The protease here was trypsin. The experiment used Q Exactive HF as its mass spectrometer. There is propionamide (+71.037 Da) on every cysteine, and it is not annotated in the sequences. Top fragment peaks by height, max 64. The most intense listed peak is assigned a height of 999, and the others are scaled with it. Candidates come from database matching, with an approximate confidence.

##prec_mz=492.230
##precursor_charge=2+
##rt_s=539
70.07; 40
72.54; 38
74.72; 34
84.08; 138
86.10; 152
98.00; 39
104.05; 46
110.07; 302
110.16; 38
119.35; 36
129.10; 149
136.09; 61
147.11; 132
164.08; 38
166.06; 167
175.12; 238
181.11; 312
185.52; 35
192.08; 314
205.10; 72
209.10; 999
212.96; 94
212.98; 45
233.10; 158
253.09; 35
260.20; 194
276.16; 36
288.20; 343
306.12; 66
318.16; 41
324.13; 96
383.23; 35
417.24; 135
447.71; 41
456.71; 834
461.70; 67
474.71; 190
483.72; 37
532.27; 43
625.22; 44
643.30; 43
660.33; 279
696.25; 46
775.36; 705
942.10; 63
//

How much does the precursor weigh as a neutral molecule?
In daltons, 982.445, from (m/z − 1.00728) × 2.

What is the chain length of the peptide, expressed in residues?
Residue count: 8.

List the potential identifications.
- AHDQDEIR - 99%

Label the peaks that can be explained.
immonium L/I = 86.10 | immonium H = 110.07 | y1 = 175.12 | a2 = 181.11 | b2 = 209.10 | internal HD = 253.09 | y2 = 288.20 | b3-18 = 306.12 | b3 = 324.13 | y3 = 417.24 | y7-18^2 = 447.71 | y7^2 = 456.71 | prec-17^2 = 483.72 | y4 = 532.27 | y5-17 = 643.30 | y5 = 660.33 | b6 = 696.25 | y6 = 775.36

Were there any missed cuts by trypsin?
Zero.

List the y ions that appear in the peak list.
y1, y2, y3, y4, y5, y6 and y7.

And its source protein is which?
Lysosomal protective protein (CTSA, Q3MI05), residues 28 to 35 (not unique: other genes encoding it, 2).